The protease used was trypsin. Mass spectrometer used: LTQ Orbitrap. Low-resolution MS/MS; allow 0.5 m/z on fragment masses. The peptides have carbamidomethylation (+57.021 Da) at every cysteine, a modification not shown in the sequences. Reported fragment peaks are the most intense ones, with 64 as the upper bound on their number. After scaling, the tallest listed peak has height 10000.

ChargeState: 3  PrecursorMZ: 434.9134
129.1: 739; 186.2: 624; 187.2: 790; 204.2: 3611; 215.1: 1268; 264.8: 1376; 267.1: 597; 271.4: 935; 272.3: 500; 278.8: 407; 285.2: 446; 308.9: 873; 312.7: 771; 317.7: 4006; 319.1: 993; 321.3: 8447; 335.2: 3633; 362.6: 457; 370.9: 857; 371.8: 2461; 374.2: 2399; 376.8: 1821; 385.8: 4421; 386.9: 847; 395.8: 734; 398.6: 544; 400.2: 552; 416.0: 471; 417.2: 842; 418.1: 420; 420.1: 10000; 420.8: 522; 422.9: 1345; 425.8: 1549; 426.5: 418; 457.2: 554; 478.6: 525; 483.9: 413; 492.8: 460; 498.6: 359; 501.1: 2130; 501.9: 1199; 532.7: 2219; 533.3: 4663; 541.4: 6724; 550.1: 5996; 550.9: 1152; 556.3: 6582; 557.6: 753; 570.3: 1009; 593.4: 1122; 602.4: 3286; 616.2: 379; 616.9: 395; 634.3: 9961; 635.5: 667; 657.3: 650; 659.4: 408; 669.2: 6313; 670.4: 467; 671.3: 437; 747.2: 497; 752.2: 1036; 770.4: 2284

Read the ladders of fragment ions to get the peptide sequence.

The neutral mass is 1301.718 Da for the 3+ precursor at m/z 434.9134.

y series, reading in from the C-terminus, initial value water plus a proton (19.018):
y2 204.2: +185.2 = a mass that would fit A + N, or G + K/Q
y3 319.1: +114.9 = D
y4 420.1: +101.0 = T
y5 533.3: +113.2 = L/I
y6 634.3: +101.0 = T
MH+ exceeds the last y ion by 668.4, corresponding to a stretch of undetermined residues

b series, N-terminal residue first, counted from a proton (1.007):
b? 285.2: +284.2 = a mass that would fit F + H, or H + M(+15.99), or K/Q + R
b? 400.2: +115.0 = D
b? 457.2: +57.0 = G
b? 556.3: +99.1 = V
b? 669.2: +112.9 = L/I
b? 770.4: +101.2 = T

Reading, N- to C-terminus: [gap 284.2]DGVLTLTD[gap 185.2] (unresolved stretches are given as masses). Each L may be isoleucine.

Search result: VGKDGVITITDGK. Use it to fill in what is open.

284.2 Da is VGK, whose residues add up to 284.185.
185.2 Da is GK, whose residues add up to 185.116.
Calculated mass 1301.719 Da; observed 1301.718 Da.

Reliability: secure
Labelled peaks: y2 (204.2) | b6++ (278.8) | b3 (285.2) | y6-H2O++ (308.9) | y6++ (317.7) | y3 (319.1) | b7++ (335.2) | y7++ (374.2) | b8-H2O++ (376.8) | b8++ (385.8) | b4 (400.2) | y4 (420.1) | b5 (457.2) | b10++ (492.8) | y5 (533.3) | b11-H2O++ (541.4) | b11++ (550.1) | b6 (556.3) | y12-H2O++ (593.4) | y12++ (602.4) | y6 (634.3) | y6 isotope (635.5) | b7 (669.2) | b7 isotope (670.4) | b8 (770.4)